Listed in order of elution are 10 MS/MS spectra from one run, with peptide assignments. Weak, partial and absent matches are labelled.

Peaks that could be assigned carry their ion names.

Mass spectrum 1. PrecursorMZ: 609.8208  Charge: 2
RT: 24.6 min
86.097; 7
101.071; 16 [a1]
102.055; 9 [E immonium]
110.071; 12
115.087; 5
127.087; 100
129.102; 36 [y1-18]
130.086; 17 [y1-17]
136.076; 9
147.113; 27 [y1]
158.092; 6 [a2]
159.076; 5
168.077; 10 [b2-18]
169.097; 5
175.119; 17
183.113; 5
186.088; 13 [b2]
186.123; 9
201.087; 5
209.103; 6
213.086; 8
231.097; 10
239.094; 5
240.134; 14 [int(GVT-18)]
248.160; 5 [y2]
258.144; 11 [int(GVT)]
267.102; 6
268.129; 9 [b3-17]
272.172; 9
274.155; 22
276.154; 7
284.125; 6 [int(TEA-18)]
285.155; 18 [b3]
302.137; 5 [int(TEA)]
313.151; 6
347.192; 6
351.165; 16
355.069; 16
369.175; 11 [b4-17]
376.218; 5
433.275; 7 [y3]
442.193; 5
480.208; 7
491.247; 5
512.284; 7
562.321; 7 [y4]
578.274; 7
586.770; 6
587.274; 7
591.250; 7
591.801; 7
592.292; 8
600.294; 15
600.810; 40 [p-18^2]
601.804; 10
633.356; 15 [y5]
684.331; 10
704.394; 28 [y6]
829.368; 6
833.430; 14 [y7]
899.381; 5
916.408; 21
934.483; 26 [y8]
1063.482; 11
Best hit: QGVTEAAEK[Carbamidomethyl]TK - more likely than not

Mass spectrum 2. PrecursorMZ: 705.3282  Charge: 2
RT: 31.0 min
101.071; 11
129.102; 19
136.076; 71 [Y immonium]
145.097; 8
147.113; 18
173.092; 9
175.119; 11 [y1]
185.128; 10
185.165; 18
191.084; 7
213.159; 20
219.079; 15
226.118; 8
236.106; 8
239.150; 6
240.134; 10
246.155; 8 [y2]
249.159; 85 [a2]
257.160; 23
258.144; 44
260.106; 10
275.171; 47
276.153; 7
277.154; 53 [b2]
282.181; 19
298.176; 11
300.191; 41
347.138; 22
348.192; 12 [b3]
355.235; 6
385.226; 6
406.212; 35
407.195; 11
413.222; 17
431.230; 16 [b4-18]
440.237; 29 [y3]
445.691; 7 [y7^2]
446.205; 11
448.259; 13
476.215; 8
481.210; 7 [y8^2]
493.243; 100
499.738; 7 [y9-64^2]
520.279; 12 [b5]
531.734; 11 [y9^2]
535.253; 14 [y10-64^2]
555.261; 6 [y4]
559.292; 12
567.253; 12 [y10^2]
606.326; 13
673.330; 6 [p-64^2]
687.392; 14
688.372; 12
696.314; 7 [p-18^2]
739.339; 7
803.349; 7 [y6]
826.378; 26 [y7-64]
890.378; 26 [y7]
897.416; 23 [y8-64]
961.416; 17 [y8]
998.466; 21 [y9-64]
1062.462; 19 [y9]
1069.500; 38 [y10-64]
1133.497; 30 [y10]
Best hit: YLATASTM[Oxidation]DH[Carbamidomethyl]AR - highly likely
Order taken from the database: Y1-L2, T7-M8

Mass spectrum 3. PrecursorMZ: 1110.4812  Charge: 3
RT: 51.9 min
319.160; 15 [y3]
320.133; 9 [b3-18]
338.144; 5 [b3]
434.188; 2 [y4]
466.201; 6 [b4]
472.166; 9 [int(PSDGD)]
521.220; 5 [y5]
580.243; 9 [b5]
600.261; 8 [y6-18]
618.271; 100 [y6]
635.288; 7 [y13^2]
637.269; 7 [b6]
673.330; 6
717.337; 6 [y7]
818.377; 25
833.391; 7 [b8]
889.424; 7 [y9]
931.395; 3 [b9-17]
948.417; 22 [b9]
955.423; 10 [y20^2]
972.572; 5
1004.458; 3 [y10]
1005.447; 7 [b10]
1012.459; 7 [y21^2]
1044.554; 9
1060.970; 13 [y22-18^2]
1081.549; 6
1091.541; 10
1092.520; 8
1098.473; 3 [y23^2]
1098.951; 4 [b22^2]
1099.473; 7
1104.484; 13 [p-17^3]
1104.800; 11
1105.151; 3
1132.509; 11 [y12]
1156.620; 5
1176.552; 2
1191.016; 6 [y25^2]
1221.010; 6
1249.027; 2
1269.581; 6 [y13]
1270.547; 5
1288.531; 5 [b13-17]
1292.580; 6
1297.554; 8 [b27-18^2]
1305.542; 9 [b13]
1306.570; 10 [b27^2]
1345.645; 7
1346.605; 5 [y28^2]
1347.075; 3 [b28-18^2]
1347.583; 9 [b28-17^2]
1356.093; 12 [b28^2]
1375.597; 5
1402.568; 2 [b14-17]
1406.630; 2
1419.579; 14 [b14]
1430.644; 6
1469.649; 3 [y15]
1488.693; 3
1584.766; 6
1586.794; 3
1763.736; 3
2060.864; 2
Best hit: HAEQNGPVDGQGDNPGSQAAEHGADTAVPSDGDK isolated at M+1 - highly likely
Order taken from the database: H1-E3, P7-V8, G12-D13, P15-A19, A20-E21, G23-A24, T26-A27, G32-K34

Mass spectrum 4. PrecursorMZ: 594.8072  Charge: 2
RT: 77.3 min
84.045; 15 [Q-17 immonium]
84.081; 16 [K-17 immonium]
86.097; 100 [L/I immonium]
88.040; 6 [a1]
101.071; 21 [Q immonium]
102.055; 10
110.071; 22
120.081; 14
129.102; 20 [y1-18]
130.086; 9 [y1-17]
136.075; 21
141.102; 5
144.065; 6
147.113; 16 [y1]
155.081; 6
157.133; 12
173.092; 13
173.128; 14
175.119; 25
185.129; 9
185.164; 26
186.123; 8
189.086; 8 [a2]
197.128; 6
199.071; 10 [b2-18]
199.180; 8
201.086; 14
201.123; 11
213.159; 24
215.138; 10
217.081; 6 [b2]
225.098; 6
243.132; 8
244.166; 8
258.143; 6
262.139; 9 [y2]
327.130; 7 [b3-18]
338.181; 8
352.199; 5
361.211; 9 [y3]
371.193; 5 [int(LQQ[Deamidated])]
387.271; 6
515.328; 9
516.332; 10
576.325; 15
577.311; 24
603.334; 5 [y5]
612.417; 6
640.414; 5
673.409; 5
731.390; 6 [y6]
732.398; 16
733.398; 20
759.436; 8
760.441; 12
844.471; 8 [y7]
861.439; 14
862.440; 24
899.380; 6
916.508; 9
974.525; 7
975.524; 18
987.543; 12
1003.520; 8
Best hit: DTQLQQ[Deamidated]IVDK - highly likely / DTQLQ[Deamidated]QIVDK - less likely
Too few site-determining ions to place the modification firmly.
Order taken from the database: D1-T2, Q6-I7

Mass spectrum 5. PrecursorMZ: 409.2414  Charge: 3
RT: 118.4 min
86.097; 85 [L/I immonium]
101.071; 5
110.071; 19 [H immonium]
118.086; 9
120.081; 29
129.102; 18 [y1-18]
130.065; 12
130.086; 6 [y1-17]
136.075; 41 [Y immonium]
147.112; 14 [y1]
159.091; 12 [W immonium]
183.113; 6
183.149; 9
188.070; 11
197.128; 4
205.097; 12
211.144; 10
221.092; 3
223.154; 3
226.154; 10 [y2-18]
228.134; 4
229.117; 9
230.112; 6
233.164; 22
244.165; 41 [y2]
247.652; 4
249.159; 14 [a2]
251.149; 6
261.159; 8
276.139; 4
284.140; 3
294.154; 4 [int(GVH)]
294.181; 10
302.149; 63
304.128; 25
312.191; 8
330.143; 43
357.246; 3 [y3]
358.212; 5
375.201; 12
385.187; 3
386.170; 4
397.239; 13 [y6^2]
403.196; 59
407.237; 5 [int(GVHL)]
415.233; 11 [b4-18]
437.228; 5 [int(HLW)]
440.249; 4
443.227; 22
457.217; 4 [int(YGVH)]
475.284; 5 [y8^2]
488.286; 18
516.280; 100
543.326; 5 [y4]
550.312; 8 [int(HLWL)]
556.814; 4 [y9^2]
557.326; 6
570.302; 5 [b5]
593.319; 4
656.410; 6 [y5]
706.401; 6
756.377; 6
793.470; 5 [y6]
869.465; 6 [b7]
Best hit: LYGVHLWLPK - almost certain
Cleavage: one end was not made by the enzyme
Order taken from the database: G3-V4

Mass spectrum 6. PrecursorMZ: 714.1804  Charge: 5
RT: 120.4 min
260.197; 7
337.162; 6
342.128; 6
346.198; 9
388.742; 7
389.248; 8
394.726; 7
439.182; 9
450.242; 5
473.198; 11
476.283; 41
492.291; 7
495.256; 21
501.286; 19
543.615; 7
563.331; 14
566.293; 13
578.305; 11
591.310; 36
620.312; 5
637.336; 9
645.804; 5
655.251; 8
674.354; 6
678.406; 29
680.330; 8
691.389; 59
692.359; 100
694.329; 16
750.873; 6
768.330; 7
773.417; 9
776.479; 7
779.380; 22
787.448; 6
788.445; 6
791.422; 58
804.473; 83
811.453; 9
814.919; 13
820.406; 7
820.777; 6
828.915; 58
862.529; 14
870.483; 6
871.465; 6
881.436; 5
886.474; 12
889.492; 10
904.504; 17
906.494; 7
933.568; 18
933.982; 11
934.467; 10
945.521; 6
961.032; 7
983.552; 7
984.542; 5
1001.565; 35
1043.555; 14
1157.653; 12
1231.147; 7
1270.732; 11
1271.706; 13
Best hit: no peptide assigned

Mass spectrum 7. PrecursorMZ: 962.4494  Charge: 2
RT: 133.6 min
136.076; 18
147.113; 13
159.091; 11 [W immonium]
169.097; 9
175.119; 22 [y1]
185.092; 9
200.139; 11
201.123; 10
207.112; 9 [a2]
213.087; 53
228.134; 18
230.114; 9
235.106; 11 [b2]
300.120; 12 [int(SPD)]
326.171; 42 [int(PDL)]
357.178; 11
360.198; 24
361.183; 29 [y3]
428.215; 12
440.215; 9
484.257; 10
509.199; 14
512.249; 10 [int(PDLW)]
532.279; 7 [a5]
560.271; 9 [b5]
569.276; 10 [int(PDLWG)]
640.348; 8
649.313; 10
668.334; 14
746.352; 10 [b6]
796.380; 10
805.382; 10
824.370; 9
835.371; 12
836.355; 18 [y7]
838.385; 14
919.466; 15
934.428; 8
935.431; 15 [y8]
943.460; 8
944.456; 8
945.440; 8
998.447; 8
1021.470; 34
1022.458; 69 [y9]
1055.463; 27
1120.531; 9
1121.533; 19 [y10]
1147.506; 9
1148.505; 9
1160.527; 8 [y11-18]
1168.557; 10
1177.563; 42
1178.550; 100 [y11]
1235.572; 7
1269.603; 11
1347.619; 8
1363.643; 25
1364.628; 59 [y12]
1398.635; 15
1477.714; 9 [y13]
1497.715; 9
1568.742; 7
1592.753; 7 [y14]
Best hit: FSPDLWGVSVC[Carbamidomethyl]TVDGQ[Deamidated]R - highly likely
Order taken from the database: F1-S2, C11-D14, G15-Q16

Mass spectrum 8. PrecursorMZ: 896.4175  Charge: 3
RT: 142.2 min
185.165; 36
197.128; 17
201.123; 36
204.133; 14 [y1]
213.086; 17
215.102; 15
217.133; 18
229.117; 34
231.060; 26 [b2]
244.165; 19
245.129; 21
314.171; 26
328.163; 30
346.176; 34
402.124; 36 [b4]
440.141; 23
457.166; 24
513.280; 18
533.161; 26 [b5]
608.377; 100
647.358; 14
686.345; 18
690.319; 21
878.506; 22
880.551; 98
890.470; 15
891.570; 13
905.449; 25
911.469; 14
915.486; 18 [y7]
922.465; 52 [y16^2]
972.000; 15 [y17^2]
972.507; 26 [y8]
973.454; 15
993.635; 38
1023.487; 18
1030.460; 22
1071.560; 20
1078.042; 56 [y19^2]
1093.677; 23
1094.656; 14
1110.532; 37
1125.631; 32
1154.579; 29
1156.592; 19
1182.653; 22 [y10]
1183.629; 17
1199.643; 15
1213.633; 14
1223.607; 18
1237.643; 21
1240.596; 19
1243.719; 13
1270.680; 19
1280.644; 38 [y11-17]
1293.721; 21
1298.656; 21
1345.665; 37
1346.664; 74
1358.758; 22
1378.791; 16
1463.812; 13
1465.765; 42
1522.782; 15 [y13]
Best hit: DDGNMPDVPSHPQDPLGPSLDWLK[Carbamidomethyl] - less likely

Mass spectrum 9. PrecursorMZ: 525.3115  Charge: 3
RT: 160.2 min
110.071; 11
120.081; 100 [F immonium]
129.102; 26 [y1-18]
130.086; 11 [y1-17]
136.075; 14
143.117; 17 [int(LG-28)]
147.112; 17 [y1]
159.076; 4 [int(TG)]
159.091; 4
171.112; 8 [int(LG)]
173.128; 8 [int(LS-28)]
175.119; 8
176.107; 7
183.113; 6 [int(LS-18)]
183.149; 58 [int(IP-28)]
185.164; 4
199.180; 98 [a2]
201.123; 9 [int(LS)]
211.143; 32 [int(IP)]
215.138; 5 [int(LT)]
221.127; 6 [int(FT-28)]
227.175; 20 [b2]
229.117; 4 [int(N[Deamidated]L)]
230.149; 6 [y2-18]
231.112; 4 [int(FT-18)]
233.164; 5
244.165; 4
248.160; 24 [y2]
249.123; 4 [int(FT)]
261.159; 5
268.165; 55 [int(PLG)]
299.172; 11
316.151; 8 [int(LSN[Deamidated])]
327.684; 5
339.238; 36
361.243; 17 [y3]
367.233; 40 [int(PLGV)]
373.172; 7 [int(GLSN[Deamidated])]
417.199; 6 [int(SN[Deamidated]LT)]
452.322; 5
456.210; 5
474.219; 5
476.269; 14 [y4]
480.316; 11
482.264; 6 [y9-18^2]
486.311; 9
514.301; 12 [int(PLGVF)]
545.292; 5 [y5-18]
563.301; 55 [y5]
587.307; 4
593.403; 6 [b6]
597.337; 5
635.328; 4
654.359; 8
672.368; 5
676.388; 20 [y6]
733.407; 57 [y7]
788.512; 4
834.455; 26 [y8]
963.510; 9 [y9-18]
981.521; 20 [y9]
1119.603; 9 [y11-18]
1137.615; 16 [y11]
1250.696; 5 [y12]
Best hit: LIPLGVFTGLSN[Deamidated]LTK - almost certain
Order taken from the database: G5-V6

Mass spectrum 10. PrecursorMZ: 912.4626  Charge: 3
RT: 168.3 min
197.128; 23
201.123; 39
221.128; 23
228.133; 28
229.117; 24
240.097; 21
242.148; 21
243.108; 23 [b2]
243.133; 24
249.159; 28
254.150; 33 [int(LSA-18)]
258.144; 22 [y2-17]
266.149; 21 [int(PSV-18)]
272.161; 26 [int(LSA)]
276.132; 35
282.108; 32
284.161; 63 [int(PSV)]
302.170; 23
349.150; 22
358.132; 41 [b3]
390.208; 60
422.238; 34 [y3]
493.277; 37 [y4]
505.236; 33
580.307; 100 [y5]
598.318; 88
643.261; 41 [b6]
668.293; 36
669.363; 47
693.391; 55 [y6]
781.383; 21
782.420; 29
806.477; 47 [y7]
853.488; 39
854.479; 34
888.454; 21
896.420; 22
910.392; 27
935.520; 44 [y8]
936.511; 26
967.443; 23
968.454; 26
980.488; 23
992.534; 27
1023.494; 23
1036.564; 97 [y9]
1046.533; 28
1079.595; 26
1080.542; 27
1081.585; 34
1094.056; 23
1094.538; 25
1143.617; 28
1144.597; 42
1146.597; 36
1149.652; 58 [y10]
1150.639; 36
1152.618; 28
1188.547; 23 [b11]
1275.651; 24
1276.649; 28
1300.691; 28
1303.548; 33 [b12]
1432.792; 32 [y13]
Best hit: [Carbamidomethyl]-GQDLGDTTTLEDPSVITEILSAFQK - more likely than not

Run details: In terms of species, the sample is from Mus musculus. Conditions of this sample: genotype: wild type. The digest was prepared with trypsin. Acquisition: HCD on Q Exactive Plus.